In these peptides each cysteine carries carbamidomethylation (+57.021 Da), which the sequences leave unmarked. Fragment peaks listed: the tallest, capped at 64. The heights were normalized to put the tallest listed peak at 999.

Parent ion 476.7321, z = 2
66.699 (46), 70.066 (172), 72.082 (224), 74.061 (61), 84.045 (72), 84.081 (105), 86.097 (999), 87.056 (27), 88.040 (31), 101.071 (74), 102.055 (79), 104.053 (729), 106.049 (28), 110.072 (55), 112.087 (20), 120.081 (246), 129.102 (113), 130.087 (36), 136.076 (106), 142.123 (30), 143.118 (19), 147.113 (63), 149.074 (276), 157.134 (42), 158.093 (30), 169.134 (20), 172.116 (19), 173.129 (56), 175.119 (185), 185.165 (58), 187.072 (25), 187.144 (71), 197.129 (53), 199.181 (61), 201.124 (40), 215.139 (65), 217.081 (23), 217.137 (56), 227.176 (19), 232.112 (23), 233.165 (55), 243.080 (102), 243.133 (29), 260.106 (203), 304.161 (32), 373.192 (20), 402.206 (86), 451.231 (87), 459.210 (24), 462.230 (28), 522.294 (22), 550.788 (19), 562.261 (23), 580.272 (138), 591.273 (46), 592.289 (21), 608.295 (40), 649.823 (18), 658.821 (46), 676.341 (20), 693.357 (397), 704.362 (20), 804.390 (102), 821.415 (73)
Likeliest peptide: MQLEFER
P(correct): 99%
Theoretical neutral mass: 951.4484 Da | Precursor error: +1.3 ppm | Matched intensity: 62% | Cleavages seen: 6 of 6 | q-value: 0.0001 | Organism: Giardia intestinalis | Order not shown by the fragments: none
Annotation:
66.699 46 ?
70.066 172 ?
72.082 224 ?
74.061 61 ?
84.045 72 imm E-H2O
84.081 105 ?
86.097 999 imm L/I
87.056 27 ?
88.040 31 ?
101.071 74 imm Q
102.055 79 imm E
104.053 729 imm M
106.049 28 ?
110.072 55 ?
112.087 20 imm R-NH3
120.081 246 imm F
129.102 113 ?
130.087 36 ?
136.076 106 ?
142.123 30 ?
143.118 19 ?
147.113 63 ?
149.074 276 ?
157.134 42 ?
158.093 30 y1-NH3
169.134 20 ?
172.116 19 ?
173.129 56 ?
175.119 185 y1
185.165 58 ?
187.072 25 ?
187.144 71 ?
197.129 53 ?
199.181 61 ?
201.124 40 ?
215.139 65 int. LE-CO
217.081 23 ?
217.137 56 ?
227.176 19 ?
232.112 23 a2
233.165 55 ?
243.080 102 b2-NH3
243.133 29 int. LE
260.106 203 b2
304.161 32 y2
373.192 20 b3
402.206 86 y6-H2O 2+
451.231 87 y3
459.210 24 ?
462.230 28 ?
522.294 22 ?
550.788 19 ?
562.261 23 y4-H2O
580.272 138 y4
591.273 46 ?
592.289 21 ?
608.295 40 ?
649.823 18 ?
658.821 46 ?
676.341 20 ?
693.357 397 y5
704.362 20 ?
804.390 102 y6-NH3
821.415 73 y6

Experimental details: Sample species: Giardia lamblia ATCC 50803. Sample details: material: trophozoite cells; medium: TYI-S-33; strain: WB-C6; genotype: parental, metronidazole sensitive. Enzyme used for proteolysis: trypsin. The fragmentation method was HCD, and the measurements were made on Q Exactive Plus.